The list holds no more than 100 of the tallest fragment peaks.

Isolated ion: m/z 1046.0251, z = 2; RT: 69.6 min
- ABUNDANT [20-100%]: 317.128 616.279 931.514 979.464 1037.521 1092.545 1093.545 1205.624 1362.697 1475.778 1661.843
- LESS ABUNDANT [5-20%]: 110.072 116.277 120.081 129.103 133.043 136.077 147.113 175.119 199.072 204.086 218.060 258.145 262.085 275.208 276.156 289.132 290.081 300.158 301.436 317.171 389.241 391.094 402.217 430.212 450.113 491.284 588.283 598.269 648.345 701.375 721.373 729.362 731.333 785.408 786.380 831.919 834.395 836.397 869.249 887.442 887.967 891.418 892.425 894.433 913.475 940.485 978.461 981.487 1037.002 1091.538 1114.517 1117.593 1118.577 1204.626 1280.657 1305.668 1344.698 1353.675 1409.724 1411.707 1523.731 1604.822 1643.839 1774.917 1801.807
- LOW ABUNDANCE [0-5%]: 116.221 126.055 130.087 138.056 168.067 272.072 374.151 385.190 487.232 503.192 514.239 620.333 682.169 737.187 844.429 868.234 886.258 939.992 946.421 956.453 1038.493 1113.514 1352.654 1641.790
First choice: C[Carbamidomethyl]GVIGEIGTSWPITESEKK
Estimated confidence: almost certain
Mass error: +0.1 ppm
Explained intensity: 56%
Cleavages seen: 15 of 18
Protein's organism: Danio rerio
Stretches of unproven order: C1-G2, P12-I13, S16-E17
Fragment ions: 147.113: y1 | 275.208: y2 | 491.284: y4 | 620.333: y5 | 721.373: y6 | 931.514: y8 | 1117.593: y9 | 1204.626: y10 | 1305.668: y11 | 1362.697: y12 | 1475.778: y13 | 1604.822: y14 | 1661.843: y15 | 1774.917: y16 | 887.967: y16 2+ | 218.060: b2 | 317.128: b3 | 430.212: b4 | 487.232: b5 | 616.279: b6 | 729.362: b7 | 786.380: b8 | 887.442: b9 | 129.103: y1-H2O | 130.087: y1-NH3 | 1344.698: y12-H2O | 1643.839: y15-H2O | 598.269: b6-H2O | 956.453: b10-H2O | 133.043: a1 | 289.132: a3 | 402.217: a4 | 588.283: a6 | 1037.521: parent-NH3 2+ | 258.145: int. EK | 300.158: int. IGE | 1205.624: y10 M+1

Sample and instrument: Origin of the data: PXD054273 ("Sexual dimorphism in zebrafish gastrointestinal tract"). This one is from Danio rerio. Label-free proteomics of the zebrafish gastrointestinal tract to identify proteins underlying sexual dimorphism in digestion, absorption and drug metabolism. Experimental condition: material: gastrointestinal tract. Proteins were digested with trypsin. Instrument = Q Exactive HF; fragmentation = HCD.